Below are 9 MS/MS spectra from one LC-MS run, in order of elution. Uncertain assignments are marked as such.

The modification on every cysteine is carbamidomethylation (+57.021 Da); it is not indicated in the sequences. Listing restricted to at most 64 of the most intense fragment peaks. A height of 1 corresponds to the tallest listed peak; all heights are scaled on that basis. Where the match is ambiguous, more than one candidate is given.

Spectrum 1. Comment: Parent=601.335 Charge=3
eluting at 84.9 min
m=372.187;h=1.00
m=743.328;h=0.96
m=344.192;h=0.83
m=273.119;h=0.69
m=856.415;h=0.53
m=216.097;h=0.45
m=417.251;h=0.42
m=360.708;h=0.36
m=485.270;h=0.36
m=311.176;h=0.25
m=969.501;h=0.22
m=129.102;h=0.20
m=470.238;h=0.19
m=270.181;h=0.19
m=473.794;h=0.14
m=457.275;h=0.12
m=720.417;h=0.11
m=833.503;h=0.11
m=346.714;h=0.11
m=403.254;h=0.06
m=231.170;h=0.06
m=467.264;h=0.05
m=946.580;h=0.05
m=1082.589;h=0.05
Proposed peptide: NKLGHAVILLGSEHEGK (probable)
Chemical formula: C79H132N24O24; Intensity explained: 48%; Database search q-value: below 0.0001; Taxon: Pseudomonas putida
Ion assignments:
m/z 470.238: y4
m/z 743.328: y7 +GSE
m/z 856.415: y8 +L
m/z 969.501: y9 +L
m/z 1082.589: y10 +I
m/z 311.176: b6^2+
m/z 720.417: b7 +V
m/z 360.708: b7^2+
m/z 833.503: b8 +I
m/z 417.251: b8^2+
m/z 946.580: b9 +L
m/z 473.794: b9^2+
m/z 129.102: y1-18

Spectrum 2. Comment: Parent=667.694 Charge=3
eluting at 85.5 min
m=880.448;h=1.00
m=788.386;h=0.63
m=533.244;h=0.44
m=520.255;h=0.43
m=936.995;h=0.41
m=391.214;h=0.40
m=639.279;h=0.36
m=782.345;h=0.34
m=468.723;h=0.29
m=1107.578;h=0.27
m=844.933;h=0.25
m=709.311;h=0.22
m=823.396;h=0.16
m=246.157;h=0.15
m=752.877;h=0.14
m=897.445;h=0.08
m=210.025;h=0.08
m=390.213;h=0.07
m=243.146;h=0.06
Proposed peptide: KLALAASTQADRVDSVEAR (probable)
Chemical formula: C83H145N27O30; Intensity explained: 45%; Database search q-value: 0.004; Taxon: Pseudomonas putida
Ion assignments:
m/z 246.157: y2 +AR
m/z 752.877: y14^2+
m/z 788.386: y15^2+ +A
m/z 844.933: y16^2+ +L
m/z 880.448: y17^2+ +A
m/z 936.995: y18^2+ +L

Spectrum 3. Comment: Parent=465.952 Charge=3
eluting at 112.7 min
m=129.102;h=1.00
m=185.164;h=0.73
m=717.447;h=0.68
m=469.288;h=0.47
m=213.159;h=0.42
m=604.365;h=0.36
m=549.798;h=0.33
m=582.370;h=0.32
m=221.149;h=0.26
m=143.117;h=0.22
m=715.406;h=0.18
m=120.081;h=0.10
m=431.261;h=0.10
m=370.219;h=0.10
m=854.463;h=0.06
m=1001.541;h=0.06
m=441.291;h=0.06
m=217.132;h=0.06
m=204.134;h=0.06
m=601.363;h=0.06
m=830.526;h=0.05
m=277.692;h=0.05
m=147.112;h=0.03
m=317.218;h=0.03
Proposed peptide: VRNVIVNGINIGK (secure)
Chemical formula: C61H110N20O17; Intensity explained: 43%; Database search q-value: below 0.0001
Ion assignments:
m/z 147.112: y1 +K
m/z 204.134: y2 +G
m/z 317.218: y3 +I
m/z 431.261: y4 +N
m/z 601.363: y6 +GI
m/z 715.406: y7 +N
m/z 370.219: b3 +VRN
m/z 469.288: b4 +V
m/z 582.370: b5 +I
m/z 129.102: y1-18
m/z 120.081: b2-17^2+
m/z 441.291: a4

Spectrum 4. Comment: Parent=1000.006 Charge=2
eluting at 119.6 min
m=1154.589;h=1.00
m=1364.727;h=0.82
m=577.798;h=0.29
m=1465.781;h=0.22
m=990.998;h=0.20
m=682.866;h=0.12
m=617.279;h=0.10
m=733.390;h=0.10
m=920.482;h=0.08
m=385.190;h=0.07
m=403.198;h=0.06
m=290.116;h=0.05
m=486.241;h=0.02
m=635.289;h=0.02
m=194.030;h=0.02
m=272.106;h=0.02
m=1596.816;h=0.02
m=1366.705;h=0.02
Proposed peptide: MASLMTPIPHTSAAQTVSR (probable)
Chemical formula: C84H143N25O27S2; Intensity explained: 98%; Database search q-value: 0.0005; Taxon: Pseudomonas putida
Ion assignments:
m/z 920.482: y9
m/z 1154.589: y11 +PH
m/z 577.798: y11^2+
m/z 1364.727: y13 +PI
m/z 682.866: y13^2+
m/z 1465.781: y14 +T
m/z 733.390: y14^2+
m/z 1596.816: y15 +M
m/z 290.116: b3 +MAS
m/z 403.198: b4 +L
m/z 635.289: b6 +MT
m/z 272.106: b3-18
m/z 385.190: b4-18
m/z 617.279: b6-18
m/z 990.998: parent-18^2+

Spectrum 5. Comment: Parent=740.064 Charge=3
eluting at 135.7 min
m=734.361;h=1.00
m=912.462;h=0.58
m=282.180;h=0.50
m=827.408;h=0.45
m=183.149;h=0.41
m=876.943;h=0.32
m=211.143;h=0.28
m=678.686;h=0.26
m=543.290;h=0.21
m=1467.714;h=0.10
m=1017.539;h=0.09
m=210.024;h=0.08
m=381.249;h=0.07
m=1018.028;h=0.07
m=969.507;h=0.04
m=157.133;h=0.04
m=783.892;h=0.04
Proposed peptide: ALPLAVSVPSHCALMKPAAER (probable)
Chemical formula: C97H164N28O27S2; Intensity explained: 97%; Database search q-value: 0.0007; Taxon: Pseudomonas putida
Ion assignments:
m/z 543.290: y5
m/z 1467.714: y13
m/z 734.361: y13^2+
m/z 783.892: y14^2+ +V
m/z 827.408: y15^2+ +S
m/z 876.943: y16^2+ +V
m/z 912.462: y17^2+ +A
m/z 1017.539: y19^2+ +PL
m/z 678.686: y19^3+
m/z 282.180: b3 +ALP
m/z 969.507: y9-17
m/z 157.133: a2
m/z 183.149: internal LP-28
m/z 211.143: internal LP
m/z 381.249: internal PLAV

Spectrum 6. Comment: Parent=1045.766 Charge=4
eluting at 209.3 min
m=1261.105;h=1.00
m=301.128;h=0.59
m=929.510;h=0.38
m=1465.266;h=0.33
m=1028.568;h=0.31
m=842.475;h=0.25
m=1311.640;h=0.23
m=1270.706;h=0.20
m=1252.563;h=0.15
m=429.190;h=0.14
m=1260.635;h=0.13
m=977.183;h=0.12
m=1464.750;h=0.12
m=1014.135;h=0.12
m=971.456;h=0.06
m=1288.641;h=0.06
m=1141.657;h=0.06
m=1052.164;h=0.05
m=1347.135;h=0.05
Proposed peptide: YHQGFSSNVMTPGGEVHLAMAFNPSHLEIVSPVVEGSVR (uncertain)
Ion assignments:
m/z 842.475: y8
m/z 929.510: y9 +S
m/z 1028.568: y10 +V
m/z 1141.657: y11 +I
m/z 1270.706: y12 +E
m/z 1464.750: y28^2+
m/z 301.128: b2 +YH
m/z 429.190: b3 +Q
m/z 1252.563: b11
m/z 971.456: b18^2+

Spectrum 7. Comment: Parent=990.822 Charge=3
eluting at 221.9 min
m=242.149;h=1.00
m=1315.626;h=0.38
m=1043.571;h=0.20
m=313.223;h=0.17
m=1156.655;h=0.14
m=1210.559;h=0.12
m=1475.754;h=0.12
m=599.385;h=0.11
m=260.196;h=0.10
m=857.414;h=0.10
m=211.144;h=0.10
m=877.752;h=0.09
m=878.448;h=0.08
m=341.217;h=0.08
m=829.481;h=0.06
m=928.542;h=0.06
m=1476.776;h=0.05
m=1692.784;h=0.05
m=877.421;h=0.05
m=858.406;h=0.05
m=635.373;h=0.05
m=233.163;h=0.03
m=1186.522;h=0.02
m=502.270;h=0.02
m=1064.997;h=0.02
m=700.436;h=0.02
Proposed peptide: AVAVPIYQTTSFAFDDTQHGADLFDLK (probable)
Chemical formula: C136H200N32O43; Intensity explained: 66%; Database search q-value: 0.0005; Taxon: Pseudomonas putida
Ion assignments:
m/z 260.196: y2 +LK
m/z 635.373: y5 +LFD
m/z 878.448: y8 +GAD
m/z 1692.784: y15
m/z 1064.997: y19^2+
m/z 1210.559: y21^2+ +YQ
m/z 1315.626: y23^2+ +PI
m/z 242.149: b3 +AVA
m/z 341.217: b4 +V
m/z 313.223: a4
m/z 211.144: internal PI

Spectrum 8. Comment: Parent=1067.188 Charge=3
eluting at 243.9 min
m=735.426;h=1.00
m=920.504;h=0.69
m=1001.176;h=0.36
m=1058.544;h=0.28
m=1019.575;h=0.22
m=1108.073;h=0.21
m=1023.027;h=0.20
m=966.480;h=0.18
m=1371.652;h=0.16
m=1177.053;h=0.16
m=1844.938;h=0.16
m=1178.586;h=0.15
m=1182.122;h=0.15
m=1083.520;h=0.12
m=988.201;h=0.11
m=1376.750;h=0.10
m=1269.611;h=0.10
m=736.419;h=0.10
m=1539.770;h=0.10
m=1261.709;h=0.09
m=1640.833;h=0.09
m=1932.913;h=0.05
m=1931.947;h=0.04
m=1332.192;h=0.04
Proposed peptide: ITYCNDAFVAISGFTYDELVGQPHNLVR (probable)
Chemical formula: C144H215N37O44S; Intensity explained: 69%; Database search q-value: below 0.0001; Taxon: Pseudomonas putida
Ion assignments:
m/z 735.426: y6
m/z 920.504: y8 +GQ
m/z 1019.575: y9 +V
m/z 1261.709: y11 +EL
m/z 1376.750: y12 +D
m/z 1539.770: y13 +Y
m/z 1640.833: y14 +T
m/z 1844.938: y16 +GF
m/z 1931.947: y17 +S
m/z 966.480: y17^2+
m/z 1023.027: y18^2+ +I
m/z 1058.544: y19^2+ +A
m/z 1108.073: y20^2+ +V

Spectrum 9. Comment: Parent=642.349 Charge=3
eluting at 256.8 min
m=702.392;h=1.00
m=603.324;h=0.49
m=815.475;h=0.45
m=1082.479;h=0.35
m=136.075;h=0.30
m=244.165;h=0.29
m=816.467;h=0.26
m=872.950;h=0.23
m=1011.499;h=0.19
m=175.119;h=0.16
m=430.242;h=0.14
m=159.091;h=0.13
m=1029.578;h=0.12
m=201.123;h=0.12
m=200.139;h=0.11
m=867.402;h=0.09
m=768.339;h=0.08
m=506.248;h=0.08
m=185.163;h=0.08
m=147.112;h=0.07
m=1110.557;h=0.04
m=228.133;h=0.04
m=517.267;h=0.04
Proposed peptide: RFDLAVLVDCLEHLPK (probable)
Chemical formula: C87H141N23O24S; Intensity explained: 56%; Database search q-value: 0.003; Taxon: Pseudomonas putida
Ion assignments:
m/z 147.112: y1 +K
m/z 244.165: y2 +P
m/z 1011.499: y8
m/z 506.248: y8^2+
m/z 1110.557: y9 +V
m/z 603.324: b5
m/z 702.392: b6 +V
m/z 815.475: b7 +L
m/z 1029.578: b9 +VD

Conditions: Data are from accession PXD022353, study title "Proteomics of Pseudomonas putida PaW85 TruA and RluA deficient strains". The analysed material came from Pseudomonas putida KT2440. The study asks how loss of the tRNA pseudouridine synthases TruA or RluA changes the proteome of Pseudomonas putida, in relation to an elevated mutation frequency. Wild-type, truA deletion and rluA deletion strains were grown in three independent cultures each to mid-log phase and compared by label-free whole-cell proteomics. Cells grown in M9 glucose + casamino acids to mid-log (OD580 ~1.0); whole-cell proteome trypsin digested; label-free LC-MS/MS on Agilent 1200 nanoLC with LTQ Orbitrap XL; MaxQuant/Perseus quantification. Sample conditions: strain: PaW85 (KT2440 isogenic); material: whole cells; genotype: wild type; medium: M9 glucose + casamino acids; time: mid-log phase. The sample was digested using trypsin. Mass spectrometer used: LTQ Orbitrap XL.